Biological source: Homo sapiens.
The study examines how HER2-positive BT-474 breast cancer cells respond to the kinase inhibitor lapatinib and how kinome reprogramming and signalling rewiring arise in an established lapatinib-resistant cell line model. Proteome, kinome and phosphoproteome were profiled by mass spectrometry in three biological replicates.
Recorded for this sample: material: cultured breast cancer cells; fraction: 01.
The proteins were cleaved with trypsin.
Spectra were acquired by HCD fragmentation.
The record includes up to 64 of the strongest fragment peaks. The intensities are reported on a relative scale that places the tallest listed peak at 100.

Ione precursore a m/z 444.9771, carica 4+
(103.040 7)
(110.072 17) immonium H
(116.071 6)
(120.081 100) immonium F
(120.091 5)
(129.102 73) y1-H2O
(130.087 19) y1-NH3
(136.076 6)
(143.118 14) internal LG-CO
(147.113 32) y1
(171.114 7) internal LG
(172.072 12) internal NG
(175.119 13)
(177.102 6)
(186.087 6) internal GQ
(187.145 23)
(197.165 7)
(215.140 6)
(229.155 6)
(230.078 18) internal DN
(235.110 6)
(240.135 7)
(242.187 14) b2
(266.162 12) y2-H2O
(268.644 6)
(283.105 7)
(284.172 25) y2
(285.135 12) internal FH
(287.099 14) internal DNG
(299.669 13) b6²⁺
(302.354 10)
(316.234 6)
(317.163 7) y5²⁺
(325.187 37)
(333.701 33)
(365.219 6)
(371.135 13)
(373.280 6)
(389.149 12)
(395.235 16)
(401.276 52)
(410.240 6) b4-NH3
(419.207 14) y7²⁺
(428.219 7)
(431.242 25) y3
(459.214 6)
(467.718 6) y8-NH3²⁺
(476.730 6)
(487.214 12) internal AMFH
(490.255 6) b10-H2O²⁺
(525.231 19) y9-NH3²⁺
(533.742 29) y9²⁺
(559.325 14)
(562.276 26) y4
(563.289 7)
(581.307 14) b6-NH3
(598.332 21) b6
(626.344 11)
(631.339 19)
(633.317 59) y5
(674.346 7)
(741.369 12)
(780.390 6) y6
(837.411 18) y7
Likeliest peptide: KLGQNGLDNGFAMFHK
Chance of being right: 99%
Modified residues: none; Precursor error: +0.9 ppm; Bond coverage: 10 of 15; From protein: Peroxisomal acyl-coenzyme A oxidase 3 (ACOX3, O15254); Organism: Homo sapiens; Neutral mass: 1775.879 Da; Order not shown by the fragments: K1-L2, G3-G6, D8-N9